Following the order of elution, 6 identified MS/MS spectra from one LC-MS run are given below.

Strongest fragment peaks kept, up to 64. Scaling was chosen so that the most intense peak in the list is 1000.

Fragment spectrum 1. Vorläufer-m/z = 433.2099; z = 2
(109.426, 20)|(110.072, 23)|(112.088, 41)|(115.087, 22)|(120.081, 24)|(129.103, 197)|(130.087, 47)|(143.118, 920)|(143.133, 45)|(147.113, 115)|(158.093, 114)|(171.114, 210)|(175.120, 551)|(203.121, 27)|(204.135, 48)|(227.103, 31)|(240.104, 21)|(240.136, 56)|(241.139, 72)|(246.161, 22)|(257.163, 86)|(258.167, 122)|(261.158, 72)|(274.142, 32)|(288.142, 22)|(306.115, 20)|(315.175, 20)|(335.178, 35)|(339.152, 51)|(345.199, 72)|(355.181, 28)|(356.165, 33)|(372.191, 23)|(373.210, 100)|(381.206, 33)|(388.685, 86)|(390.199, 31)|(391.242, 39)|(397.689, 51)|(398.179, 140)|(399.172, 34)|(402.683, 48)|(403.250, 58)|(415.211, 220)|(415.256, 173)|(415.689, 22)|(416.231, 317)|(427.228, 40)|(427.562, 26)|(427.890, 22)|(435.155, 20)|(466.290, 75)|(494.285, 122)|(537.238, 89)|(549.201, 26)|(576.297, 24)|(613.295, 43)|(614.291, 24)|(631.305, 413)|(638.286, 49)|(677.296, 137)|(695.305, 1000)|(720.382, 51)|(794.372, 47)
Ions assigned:
  147.113 y1
  261.158 y2
  390.199 y3
  537.238 y4
  638.286 y5
  695.305 y6
  794.372 y7
  397.689 y7²⁺
  171.114 b2
  129.103 y1-H2O
  130.087 y1-NH3
  372.191 y3-H2O
  631.305 y6-CH4SO
  677.296 y6-H2O
  339.152 y6-H2O²⁺
  388.685 y7-H2O²⁺
  143.118 a2
  306.115 int GTM(+15.99)
  435.155 int GTM(+15.99)E
Shortlist: {"AVGTM(+15.99)ENK": 0.99}
Monoisotopic mass: 864.4011 Da | Share of listed intensity explained: 53% | Backbone bonds with an ion: 7 of 7

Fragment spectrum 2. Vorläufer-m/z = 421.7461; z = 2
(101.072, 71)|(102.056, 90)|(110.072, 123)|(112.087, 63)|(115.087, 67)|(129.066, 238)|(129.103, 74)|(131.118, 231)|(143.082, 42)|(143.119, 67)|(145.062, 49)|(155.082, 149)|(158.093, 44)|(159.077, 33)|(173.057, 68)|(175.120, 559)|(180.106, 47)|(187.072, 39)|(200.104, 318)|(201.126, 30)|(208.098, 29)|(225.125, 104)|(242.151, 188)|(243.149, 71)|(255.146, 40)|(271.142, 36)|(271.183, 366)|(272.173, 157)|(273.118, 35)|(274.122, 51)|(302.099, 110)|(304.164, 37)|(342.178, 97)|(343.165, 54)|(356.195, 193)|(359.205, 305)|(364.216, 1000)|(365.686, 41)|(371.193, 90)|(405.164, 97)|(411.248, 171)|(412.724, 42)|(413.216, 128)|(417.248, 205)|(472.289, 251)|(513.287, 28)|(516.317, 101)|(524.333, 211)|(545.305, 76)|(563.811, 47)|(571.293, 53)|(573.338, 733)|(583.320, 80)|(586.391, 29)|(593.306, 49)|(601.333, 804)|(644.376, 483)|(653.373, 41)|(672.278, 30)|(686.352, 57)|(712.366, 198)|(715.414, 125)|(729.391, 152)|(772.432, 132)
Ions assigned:
  175.120 y1
  359.205 y3
  472.289 y4
  601.333 y5
  729.391 y6
  242.151 b2
  371.193 b3
  158.093 y1-NH3
  342.178 y3-NH3
  583.320 y5-H2O
  712.366 y6-NH3
  356.195 y6-H2O²⁺
  225.125 b2-NH3
  101.072 immonium Q
  102.056 immonium E
  112.087 immonium R-NH3
Shortlist: {"LQELPSR": 0.90}
Monoisotopic mass: 841.4658 Da | Share of listed intensity explained: 34% | Backbone bonds with an ion: 5 of 6

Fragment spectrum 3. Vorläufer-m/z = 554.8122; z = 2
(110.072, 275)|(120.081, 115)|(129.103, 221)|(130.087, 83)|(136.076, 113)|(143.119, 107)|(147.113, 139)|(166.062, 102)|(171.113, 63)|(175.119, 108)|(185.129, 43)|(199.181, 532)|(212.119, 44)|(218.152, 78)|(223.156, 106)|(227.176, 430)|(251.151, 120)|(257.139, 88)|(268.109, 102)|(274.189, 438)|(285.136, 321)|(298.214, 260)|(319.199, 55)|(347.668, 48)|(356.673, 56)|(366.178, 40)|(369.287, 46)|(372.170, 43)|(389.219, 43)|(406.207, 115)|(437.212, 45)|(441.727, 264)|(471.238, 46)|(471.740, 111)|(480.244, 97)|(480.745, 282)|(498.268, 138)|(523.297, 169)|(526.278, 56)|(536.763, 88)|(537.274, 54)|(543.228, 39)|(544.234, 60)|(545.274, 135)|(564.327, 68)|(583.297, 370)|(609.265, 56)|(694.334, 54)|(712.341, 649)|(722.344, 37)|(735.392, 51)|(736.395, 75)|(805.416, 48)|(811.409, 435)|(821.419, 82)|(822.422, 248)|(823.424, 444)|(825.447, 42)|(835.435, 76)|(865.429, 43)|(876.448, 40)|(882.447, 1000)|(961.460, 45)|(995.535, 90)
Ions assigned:
  175.119 y1
  274.189 y2
  389.219 y3
  526.278 y4
  583.297 y5
  712.341 y6
  356.673 y6²⁺
  811.409 y7
  406.207 y7²⁺
  882.447 y8
  441.727 y8²⁺
  995.535 y9
  498.268 y9²⁺
  227.176 b2
  298.214 b3
  835.435 b8
  694.334 y6-H2O
  347.668 y6-H2O²⁺
  199.181 a2
  143.119 int AV-CO
  171.113 int AV
  185.129 int LA
  110.072 immonium H
Shortlist: {"LLAVEGHDVR": 0.99}
Monoisotopic mass: 1107.6037 Da | Share of listed intensity explained: 57% | Backbone bonds with an ion: 9 of 9

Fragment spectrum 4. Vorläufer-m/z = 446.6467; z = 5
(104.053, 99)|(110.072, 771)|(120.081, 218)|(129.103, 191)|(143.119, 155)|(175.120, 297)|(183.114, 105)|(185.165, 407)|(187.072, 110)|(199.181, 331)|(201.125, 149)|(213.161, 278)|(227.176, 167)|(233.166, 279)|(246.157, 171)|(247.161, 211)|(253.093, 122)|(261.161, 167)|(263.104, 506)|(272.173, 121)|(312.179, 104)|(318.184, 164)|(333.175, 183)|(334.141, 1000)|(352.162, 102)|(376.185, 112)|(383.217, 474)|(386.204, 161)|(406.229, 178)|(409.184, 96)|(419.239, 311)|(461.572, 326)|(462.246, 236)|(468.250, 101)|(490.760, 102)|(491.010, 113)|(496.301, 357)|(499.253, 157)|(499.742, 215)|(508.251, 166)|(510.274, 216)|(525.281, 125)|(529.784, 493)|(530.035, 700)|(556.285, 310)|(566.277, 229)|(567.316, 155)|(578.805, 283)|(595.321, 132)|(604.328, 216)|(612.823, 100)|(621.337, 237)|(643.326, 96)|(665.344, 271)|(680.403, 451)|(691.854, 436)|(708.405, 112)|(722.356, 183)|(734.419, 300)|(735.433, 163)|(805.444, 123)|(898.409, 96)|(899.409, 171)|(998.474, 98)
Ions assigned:
  175.120 y1
  312.179 y2
  383.217 y3
  496.301 y4
  805.444 y7
  510.274 y9²⁺
  578.805 y10²⁺
  386.204 y10³⁺
  643.326 y11²⁺
  691.854 y12²⁺
  461.572 y12³⁺
  621.337 b6
  734.419 b7
  143.119 a2
  352.162 int VDH
  409.184 int GVDH
  110.072 immonium H
Shortlist: {"LGVDHVILPEHDVATHLAHR": 0.98}
Monoisotopic mass: 2228.1814 Da | Share of listed intensity explained: 30% | Backbone bonds with an ion: 11 of 19

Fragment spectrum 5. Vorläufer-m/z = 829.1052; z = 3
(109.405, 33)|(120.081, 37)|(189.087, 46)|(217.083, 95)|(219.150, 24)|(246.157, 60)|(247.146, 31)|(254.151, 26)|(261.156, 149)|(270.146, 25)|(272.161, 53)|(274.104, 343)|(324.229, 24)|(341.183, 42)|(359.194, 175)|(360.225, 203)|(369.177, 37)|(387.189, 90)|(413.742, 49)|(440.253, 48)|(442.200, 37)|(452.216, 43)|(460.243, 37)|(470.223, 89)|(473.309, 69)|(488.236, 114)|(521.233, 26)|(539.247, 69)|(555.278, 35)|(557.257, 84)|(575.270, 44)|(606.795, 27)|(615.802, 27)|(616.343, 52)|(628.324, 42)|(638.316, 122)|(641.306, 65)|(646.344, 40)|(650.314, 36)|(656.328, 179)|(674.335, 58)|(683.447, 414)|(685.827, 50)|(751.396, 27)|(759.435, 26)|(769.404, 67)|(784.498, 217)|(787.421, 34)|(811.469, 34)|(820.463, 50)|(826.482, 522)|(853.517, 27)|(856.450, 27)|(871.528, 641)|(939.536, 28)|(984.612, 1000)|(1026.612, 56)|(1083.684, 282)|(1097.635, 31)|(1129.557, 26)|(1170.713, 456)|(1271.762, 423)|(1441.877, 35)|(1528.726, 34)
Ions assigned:
  246.157 y2
  616.343 y6
  826.482 y8
  413.742 y8²⁺
  1097.635 y11
  247.146 b2
  1129.557 b10
  615.802 b11²⁺
  606.795 b11-H2O²⁺
  650.314 b12-H2O²⁺
  685.827 b13-H2O²⁺
  1528.726 b15-H2O
  219.150 a2
  120.081 immonium F
Shortlist: {"VFVNVHDFGNTSAASIPLALADAR": 0.90}
Monoisotopic mass: 2484.2761 Da | Share of listed intensity explained: 14% | Backbone bonds with an ion: 7 of 23
Probable second peptide in the scan: SEGLTSVLSTPLIVGGK, charge 2, m/z 829.48; its peaks: b2 217.083, y3 261.156, b3 274.104, y4 360.225, b4 387.189, y5 473.309, b5 488.236, b6 575.270, b7 674.335, y7 683.447, y8 784.498, b8 787.421, y9 871.528, y10 984.612, y11 1083.684, y12 1170.713, y13 1271.762, y15 1441.877

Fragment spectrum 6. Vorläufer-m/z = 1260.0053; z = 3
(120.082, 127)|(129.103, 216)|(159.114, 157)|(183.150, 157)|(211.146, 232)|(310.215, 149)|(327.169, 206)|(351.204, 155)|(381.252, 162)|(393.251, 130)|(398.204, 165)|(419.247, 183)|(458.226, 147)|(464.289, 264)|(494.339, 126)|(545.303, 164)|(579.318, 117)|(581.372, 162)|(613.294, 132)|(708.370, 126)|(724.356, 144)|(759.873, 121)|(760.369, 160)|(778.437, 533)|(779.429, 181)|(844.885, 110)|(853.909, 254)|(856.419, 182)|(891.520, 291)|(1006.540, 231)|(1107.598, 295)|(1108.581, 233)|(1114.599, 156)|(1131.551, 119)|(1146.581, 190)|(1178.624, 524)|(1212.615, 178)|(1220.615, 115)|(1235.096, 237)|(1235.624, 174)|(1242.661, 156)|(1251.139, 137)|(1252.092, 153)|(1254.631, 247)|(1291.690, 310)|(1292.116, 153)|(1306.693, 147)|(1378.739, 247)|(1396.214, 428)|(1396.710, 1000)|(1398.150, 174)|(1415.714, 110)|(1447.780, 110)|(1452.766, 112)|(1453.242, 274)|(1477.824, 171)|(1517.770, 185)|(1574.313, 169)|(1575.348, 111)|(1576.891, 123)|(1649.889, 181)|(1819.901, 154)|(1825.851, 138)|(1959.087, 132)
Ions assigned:
  419.247 y3
  778.437 y6
  891.520 y7
  1006.540 y8
  1107.598 y9
  1178.624 y10
  1291.690 y11
  1378.739 y12
  1477.824 y13
  1649.889 y15
  1959.087 y18
  1146.581 b10
  724.356 b13²⁺
  759.873 b14²⁺
  853.909 b16²⁺
  1819.901 b17
  545.303 y9-H2O²⁺
  844.885 b16-H2O²⁺
  1235.624 b24-NH3²⁺
  310.215 int PIV
  381.252 int GIPI
  458.226 int DVDK
  581.372 int PIVTAV
  760.369 b14²⁺ iso1
Shortlist: {"M(+15.99)IDTDVDKIVTAEAMGIPIVTAVSIATDIPYVIMR": 0.90}
Monoisotopic mass: 3776.9654 Da | Share of listed intensity explained: 40% | Backbone bonds with an ion: 15 of 34

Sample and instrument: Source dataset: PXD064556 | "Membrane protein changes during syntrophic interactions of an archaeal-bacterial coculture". The study covers Nitratidesulfovibrio vulgaris str. Hildenborough and Methanococcus maripaludis S2. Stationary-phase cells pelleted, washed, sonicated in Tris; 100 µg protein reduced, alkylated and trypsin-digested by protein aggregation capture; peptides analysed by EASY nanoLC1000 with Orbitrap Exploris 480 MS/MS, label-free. Conditions of this sample: material: whole cells; medium: CCMA medium, anaerobic, 37 °C; time: stationary phase. Digested with trypsin. Which instrument and fragmentation? Orbitrap Exploris 480 and HCD.